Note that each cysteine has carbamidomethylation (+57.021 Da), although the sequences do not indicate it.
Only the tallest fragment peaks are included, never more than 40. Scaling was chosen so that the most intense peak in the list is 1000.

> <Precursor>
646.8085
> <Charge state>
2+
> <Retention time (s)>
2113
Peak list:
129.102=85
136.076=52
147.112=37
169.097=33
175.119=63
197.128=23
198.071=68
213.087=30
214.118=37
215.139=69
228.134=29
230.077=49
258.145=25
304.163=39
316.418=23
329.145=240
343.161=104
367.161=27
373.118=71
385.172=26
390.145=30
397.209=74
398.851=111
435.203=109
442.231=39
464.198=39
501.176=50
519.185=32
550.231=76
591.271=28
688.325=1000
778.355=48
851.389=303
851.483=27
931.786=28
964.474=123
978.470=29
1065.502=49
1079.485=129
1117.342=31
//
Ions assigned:
175.119 → y1
304.163 → y2
591.271 → y5
688.325 → y6
851.389 → y7
964.474 → y8
214.118 → b2
329.145 → b3
442.231 → b4
230.077 → int. ND
343.161 → int. NDL
385.172 → int. PGTE
136.076 → Imm-Y
Top hit: VNDLYPGTEER
How sure: almost certain
Chemical formula: C55H85N15O21 | Error: -1.5 ppm | Backbone bonds with an ion: 7 of 10 | Order not shown by the fragments: V1-N2, G7-E9

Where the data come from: Sample origin: Schistosoma mansoni. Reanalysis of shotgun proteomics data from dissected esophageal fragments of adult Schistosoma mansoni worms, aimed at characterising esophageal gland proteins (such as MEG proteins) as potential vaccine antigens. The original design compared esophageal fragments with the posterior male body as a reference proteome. Sample details: material: esophageal fragment of adult worm; time: adult, 45 days after mouse infection. Protease: trypsin. The mass spectrometer was Q Exactive HF.